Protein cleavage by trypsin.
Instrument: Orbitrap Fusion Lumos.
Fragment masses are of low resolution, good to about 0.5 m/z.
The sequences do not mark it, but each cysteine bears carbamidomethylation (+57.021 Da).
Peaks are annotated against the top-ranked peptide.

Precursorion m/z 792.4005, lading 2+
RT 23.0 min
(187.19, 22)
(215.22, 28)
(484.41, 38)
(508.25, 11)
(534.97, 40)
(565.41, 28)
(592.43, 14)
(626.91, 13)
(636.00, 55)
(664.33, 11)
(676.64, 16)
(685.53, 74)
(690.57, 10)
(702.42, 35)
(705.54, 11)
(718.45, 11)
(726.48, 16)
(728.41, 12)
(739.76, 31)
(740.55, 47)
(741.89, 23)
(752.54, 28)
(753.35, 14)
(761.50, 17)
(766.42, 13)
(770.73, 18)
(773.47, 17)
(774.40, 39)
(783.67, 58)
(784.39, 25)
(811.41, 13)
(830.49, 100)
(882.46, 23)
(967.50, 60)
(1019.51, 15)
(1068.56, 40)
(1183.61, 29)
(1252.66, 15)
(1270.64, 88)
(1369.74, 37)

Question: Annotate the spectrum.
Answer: 508.25 y(4); 565.41 y(5); 702.42 y(6); 773.47 y(7); 830.49 y(8); 967.50 y(9); 484.41 y(9)++; 1068.56 y(10); 534.97 y(10)++; 1183.61 y(11); 592.43 y(11)++; 1270.64 y(12); 636.00 y(12)++; 1369.74 y(13); 685.53 y(13)++; 741.89 y(14)++; 215.22 b(2); 811.41 b(8); 882.46 b(9); 1019.51 b(10); 705.54 b(14)++; 1252.66 y(12)-H2O; 626.91 y(12)-H2O++; 187.19 a(2); 783.67 prec-H2O++

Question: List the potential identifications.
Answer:
  TLVSDTHGAHGAVYR (0.99)

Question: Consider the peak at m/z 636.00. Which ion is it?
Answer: The identity of the m/z 636.00 peak is y(12)++: the last 12 residues (SDTHGAHGAVYR), charge 2+.

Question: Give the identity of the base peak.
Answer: You are looking at y(8) at m/z 830.49, which corresponds to the last 8 residues (GAHGAVYR), charge 1+.

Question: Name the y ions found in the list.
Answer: y4, y5, y6, y7, y8, y9, y10, y11, y12, y13 and y14.